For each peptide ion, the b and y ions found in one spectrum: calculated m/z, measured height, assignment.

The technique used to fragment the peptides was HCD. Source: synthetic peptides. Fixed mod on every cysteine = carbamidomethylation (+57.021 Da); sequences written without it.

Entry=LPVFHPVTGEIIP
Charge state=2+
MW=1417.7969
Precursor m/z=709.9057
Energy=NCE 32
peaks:
(116.071 : 100) (y1)
(211.144 : 4) (b2)
(229.155 : 19) (y2)
(310.213 : 2) (b3)
(395.734 : 1) (b7++)
(446.258 : 2) (b8++)
(457.281 : 2) (b4)
(474.769 : 3) (b9++)
(539.290 : 67) (b10++)
(594.340 : 32) (b5)
(595.832 : 10) (b11++)
(652.374 : 1) (b12++)
(691.393 : 2) (b6)
(790.461 : 9) (b7)
(891.509 : 4) (b8)
(948.530 : 3) (b9)
(1077.573 : 84) (b10)
(1190.657 : 74) (b11)
(1303.741 : 23) (b12)
END

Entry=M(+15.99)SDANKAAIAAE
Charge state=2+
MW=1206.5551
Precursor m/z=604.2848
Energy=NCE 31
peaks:
(148.060 : 95) (y1)
(219.098 : 100) (y2)
(235.075 : 22) (b2)
(290.135 : 24) (y3)
(332.142 : 3) (b6++)
(350.102 : 14) (b3)
(367.661 : 8) (b7++)
(403.179 : 30) (b8++)
(421.139 : 8) (b4)
(459.721 : 24) (b9++)
(495.240 : 23) (b10++)
(530.758 : 4) (b11++)
(530.767 : 4) (y11++)
(535.182 : 10) (b5)
(663.277 : 5) (b6)
(673.388 : 3) (y7)
(734.314 : 14) (b7)
(787.431 : 3) (y8)
(805.351 : 55) (b8)
(918.435 : 29) (b9)
(973.495 : 6) (y10)
(989.472 : 21) (b10)
(1060.509 : 8) (b11)
(1060.527 : 8) (y11)
END

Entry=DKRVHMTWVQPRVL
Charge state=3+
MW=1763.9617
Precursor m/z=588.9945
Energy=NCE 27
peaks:
(132.102 : 100) (y1)
(231.170 : 30) (y2)
(244.129 : 12) (b2)
(318.682 : 16) (b5++)
(434.727 : 48) (b7++)
(449.269 : 16) (y7++)
(484.324 : 73) (y4)
(527.766 : 58) (b8++)
(577.300 : 65) (b9++)
(612.383 : 74) (y5)
(636.358 : 13) (b5)
(641.330 : 37) (b10++)
(711.451 : 47) (y6)
(761.427 : 16) (y12++)
(767.398 : 19) (b6)
(897.531 : 53) (y7)
(998.578 : 24) (y8)
END

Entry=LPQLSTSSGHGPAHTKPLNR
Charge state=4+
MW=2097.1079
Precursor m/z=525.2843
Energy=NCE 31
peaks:
(175.119 : 9) (y1)
(211.144 : 14) (b2)
(250.153 : 9) (y4++)
(314.200 : 5) (y5++)
(339.203 : 15) (b3)
(364.724 : 5) (y6++)
(409.895 : 16) (y11+++)
(428.902 : 6) (y12+++)
(433.254 : 8) (y7++)
(457.565 : 4) (b14+++)
(457.913 : 5) (y13+++)
(486.924 : 17) (y14+++)
(499.299 : 100) (y4)
(517.299 : 14) (y9++)
(520.606 : 9) (y15+++)
(533.946 : 4) (b16+++)
(545.809 : 43) (y10++)
(549.617 : 35) (y16+++)
(581.796 : 3) (b12++)
(587.311 : 55) (y17+++)
(614.339 : 12) (y11++)
(627.394 : 12) (y5)
(629.998 : 9) (y18+++)
(642.850 : 14) (y12++)
(662.349 : 52) (y19+++)
(686.366 : 22) (y13++)
(728.441 : 14) (y6)
(729.882 : 27) (y14++)
(780.406 : 21) (y15++)
(823.922 : 55) (y16++)
(871.452 : 4) (b9)
(880.464 : 26) (y17++)
(1033.590 : 4) (y9)
END

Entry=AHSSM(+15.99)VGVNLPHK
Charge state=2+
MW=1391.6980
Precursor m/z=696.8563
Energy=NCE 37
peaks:
(147.113 : 6) (y1)
(209.103 : 100) (b2)
(284.172 : 19) (y2)
(296.135 : 22) (b3)
(343.650 : 3) (b7++)
(381.224 : 71) (y3)
(383.167 : 5) (b4)
(494.309 : 7) (y4)
(506.748 : 2) (b10++)
(530.203 : 7) (b5)
(608.352 : 7) (y5)
(629.271 : 5) (b6)
(661.338 : 3) (y12++)
(686.293 : 5) (b7)
(707.420 : 2) (y6)
(764.441 : 13) (y7)
(785.361 : 4) (b8)
(863.510 : 6) (y8)
(899.404 : 8) (b9)
(1012.488 : 5) (b10)
(1097.577 : 2) (y10)
(1184.609 : 9) (y11)
END

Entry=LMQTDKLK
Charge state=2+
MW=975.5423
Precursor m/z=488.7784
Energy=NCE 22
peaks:
(147.113 : 15) (y1)
(245.132 : 37) (b2)
(260.197 : 4) (y2)
(366.716 : 25) (y6++)
(373.190 : 10) (b3)
(388.292 : 14) (y3)
(432.236 : 40) (y7++)
(503.319 : 2) (y4)
(589.265 : 10) (b5)
(604.366 : 30) (y5)
(717.360 : 2) (b6)
(732.425 : 100) (y6)
(830.444 : 15) (b7)
(863.466 : 15) (y7)
END